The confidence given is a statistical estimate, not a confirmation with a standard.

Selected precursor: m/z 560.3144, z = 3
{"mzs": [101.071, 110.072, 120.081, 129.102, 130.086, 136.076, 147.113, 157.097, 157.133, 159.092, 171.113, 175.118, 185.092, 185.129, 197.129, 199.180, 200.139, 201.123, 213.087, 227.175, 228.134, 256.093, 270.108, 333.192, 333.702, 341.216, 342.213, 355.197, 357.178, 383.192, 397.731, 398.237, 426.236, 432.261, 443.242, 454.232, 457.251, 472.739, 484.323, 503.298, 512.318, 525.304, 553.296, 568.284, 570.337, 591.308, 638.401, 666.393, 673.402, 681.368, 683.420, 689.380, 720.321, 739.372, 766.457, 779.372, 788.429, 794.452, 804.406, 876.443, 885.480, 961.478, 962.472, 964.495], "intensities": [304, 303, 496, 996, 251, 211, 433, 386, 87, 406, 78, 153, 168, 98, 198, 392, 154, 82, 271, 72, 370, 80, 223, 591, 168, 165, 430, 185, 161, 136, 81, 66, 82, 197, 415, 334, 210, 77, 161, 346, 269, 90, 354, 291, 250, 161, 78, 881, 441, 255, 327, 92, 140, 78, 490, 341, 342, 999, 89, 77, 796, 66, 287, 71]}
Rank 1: LLREPGQPDGIAVWK [firm, 99%]
Calculated mass: 1677.9202 Da; Precursor error: +0.7 ppm; Residues the ladder does not order: R3-E4, P5-G6, G10-I11
Interpreted peaks: 101.071 -> imm. Q; 129.102 -> y1-H2O; 130.086 -> y1-NH3; 147.113 -> y1; 157.133 -> IA-CO internal; 159.092 -> imm. W; 171.113 -> GI internal; 185.092 -> PD-CO internal; 185.129 -> IA internal; 199.180 -> a2; 213.087 -> PD internal; 227.175 -> b2; 270.108 -> PDG internal; 333.192 -> y2; 333.702 -> b6++; 341.216 -> GIAV internal; 357.178 -> DGIA internal; 383.192 -> PDGI internal; 397.731 -> b7++; 432.261 -> y3; 443.242 -> y8++; 454.232 -> PDGIA internal; 484.323 -> a4; 503.298 -> y4; 512.318 -> b4; 553.296 -> PDGIAV internal; 638.401 -> a6; 666.393 -> b6; 673.402 -> y6; 766.457 -> a7; 788.429 -> y7; 794.452 -> b7; 885.480 -> y8

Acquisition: Protease: trypsin. Instrument used: Q Exactive.